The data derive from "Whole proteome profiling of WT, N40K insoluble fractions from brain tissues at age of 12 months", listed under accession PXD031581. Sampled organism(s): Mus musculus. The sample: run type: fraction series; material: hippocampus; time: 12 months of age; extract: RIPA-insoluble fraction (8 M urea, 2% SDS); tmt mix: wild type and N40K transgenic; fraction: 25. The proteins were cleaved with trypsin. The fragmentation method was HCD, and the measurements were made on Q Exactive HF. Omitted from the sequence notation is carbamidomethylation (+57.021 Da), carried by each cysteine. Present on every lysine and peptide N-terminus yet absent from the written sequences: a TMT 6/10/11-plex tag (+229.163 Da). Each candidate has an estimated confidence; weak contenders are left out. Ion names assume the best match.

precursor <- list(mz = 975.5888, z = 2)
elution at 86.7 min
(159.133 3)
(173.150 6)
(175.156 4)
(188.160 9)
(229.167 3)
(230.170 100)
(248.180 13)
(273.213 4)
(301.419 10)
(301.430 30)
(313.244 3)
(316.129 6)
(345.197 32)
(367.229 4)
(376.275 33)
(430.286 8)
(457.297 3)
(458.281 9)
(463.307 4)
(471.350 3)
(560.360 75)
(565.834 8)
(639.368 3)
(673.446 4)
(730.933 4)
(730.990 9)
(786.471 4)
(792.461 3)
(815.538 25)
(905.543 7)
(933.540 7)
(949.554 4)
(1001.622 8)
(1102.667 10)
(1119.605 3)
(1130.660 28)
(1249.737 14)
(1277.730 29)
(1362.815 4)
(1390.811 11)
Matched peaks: y(1) = 376.275 | y(2) = 463.307 | y(3) = 560.360 | y(4) = 673.446 | y(6) = 949.554 | b(1) = 345.197 | b(2) = 458.281 | b(3) = 815.538 | b(4) = 1001.622 | b(5) = 1130.660 | b(5)(2+) = 565.834 | b(6) = 1277.730 | b(6)(2+) = 639.368 | b(7) = 1390.811 | a(2) = 430.286 | a(5) = 1102.667 | a(6) = 1249.737 | a(7) = 1362.815 | internal WE = 316.129 | internal IK = 471.350 | internal IKWE = 786.471 | whole tag = 230.170
Call: DIKWEFIPSK
Match confidence: 99%
Formula: C85[13C]12H151N16[15N]3O22; Precursor error: +1.8 ppm; Intensity explained: 77%; Protein match: V-type proton ATPase catalytic subunit A (Atp6v1a, P50516); Neutral mass: 1949.163 Da; Residues whose order the peaks leave open: none